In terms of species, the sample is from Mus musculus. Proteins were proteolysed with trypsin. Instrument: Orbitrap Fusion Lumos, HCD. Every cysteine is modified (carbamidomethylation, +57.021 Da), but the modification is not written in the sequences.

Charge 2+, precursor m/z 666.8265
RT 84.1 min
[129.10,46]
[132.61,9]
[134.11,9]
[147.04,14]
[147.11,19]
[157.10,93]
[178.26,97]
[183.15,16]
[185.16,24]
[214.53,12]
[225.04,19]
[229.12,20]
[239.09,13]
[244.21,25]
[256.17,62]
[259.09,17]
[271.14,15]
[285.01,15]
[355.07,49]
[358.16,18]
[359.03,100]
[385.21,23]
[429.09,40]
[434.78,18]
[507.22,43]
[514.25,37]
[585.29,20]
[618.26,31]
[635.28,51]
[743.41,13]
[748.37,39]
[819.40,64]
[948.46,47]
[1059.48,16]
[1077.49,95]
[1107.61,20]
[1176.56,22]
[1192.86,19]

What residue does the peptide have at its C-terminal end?
Residue: lysine (K).

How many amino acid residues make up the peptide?
11 amino acid residues.

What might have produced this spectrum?
  (carb)-LVEEAIQCAEK, probability 0.90

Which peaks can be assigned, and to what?
y1 147.11
y4 507.22
y5 635.28
y6 748.37
y7 819.40
y8 948.46
y9 1077.49
y10 1176.56
b1 157.10
b2 256.17
b3 385.21
b4 514.25
b5 585.29
y5-NH3 618.26
y9-H2O 1059.48
a1 129.10
internal-VE 229.12
internal-EE 259.09
internal-VEE 358.16

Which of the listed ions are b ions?
b1, b2, b3, b4 and b5.

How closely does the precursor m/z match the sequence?
By calculation the m/z is 666.8268, which means an error of -0.5 ppm.

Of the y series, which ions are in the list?
y1, y4, y5, y6, y7, y8, y9 and y10.

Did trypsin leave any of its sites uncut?
Missed cleavages: none.